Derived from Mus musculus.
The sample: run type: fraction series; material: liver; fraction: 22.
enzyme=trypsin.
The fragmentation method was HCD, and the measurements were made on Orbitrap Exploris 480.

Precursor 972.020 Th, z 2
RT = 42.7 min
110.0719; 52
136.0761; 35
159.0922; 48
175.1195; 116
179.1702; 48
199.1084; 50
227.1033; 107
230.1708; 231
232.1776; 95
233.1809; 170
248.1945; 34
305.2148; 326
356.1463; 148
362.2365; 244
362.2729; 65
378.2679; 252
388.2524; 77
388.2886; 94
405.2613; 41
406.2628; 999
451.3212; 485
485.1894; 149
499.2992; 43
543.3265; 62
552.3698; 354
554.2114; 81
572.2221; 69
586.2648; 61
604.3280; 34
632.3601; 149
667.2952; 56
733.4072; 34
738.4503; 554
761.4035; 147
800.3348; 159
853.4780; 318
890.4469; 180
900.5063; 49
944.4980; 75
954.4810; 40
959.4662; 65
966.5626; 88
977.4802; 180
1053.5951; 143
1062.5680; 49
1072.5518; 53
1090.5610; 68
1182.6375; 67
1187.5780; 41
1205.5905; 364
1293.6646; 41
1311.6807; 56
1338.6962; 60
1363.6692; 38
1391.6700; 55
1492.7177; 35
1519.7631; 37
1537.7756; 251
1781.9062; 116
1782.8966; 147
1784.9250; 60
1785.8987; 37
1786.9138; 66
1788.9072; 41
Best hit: (tmtpro)-TPEEESIDWTK(tmtpro)
Posterior probability: 99%
Alternatives: none found
Modified residues: a TMTpro tag on the N-terminus and a TMTpro tag on K11; Intensity explained: 71%; Cleavages seen: 9 of 10; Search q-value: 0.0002; From protein: Vesicular integral-membrane protein VIP36 (Lman2, Q9DBH5)
Assigned peaks:
| m/z | ion |
|---|---|
| 406.2628 | b1 |
| 738.4503 | y3 |
| 451.3212 | y1 |
| 1205.5905 | b8 |
| 552.3698 | y2 |
| 305.2148 | whole tag |
| 853.4780 | y4 |
| 378.2679 | a1 |
| 1537.7756 | y10 |
| 977.4802 | b6 |
| 890.4469 | b5 |
| 485.1894 | int PEEE |
| 632.3601 | b3 |
| 356.1463 | int PEE |
| 761.4035 | b4 |
| 1053.5951 | y6 |
| 227.1033 | int PE |
| 966.5626 | y5 |
| 572.2221 | int PEEES |
| 1090.5610 | b7 |
| 1182.6375 | y7 |
| 959.4662 | b6-H2O |
| 1311.6807 | y8 |
| 1391.6700 | b9 |
| 1072.5518 | b7-H2O |
| 199.1084 | int PE-CO |
| 1062.5680 | a7 |
| 159.0922 | imm(W) |
| 1293.6646 | y8-H2O |
| 1187.5780 | b8-H2O |
| 1363.6692 | a9 |
| 1519.7631 | y10-H2O |
| 1492.7177 | b10 |
| 733.4072 | a4 |